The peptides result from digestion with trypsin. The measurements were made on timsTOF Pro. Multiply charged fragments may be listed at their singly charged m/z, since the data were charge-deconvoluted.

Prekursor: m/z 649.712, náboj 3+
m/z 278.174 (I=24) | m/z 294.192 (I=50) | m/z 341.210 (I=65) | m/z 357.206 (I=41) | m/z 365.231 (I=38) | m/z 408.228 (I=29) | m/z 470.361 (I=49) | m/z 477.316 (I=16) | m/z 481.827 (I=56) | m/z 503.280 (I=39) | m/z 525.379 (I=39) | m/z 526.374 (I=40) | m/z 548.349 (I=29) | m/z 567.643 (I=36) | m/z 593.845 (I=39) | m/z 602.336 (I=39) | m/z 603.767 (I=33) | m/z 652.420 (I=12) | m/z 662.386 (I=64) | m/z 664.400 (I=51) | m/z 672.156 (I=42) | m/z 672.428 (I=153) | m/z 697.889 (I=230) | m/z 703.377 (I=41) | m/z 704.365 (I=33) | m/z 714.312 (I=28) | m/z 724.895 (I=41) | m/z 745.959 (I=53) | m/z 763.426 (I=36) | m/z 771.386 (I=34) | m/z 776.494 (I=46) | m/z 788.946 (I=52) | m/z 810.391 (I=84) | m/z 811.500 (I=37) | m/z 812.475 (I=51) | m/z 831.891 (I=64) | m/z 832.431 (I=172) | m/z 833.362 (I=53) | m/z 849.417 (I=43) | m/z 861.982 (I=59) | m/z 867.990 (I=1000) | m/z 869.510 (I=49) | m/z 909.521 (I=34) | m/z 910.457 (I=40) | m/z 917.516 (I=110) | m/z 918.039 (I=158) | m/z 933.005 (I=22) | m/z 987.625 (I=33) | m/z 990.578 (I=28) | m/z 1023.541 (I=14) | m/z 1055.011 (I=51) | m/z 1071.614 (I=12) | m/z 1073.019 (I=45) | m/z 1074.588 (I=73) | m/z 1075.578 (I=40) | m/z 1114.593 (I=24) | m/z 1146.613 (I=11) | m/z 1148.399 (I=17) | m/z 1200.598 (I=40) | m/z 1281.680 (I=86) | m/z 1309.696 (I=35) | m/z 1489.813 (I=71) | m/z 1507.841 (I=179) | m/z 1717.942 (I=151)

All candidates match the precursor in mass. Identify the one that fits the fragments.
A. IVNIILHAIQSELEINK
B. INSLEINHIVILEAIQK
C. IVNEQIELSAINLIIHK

A, sequence IVNIILHAIQSELEINK.

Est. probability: 99%
Assigned peaks: 503.280 (y4+), 832.431 (y7+), 1281.680 (y11+), 697.889 (y12++), 1507.841 (y13+), 867.990 (y15++), 917.516 (y16++), 987.625 (b9+), 357.206 (y3-NH3+), 1489.813 (y13-H2O+), 1717.942 (y15-NH3+), 477.316 (internal IILH)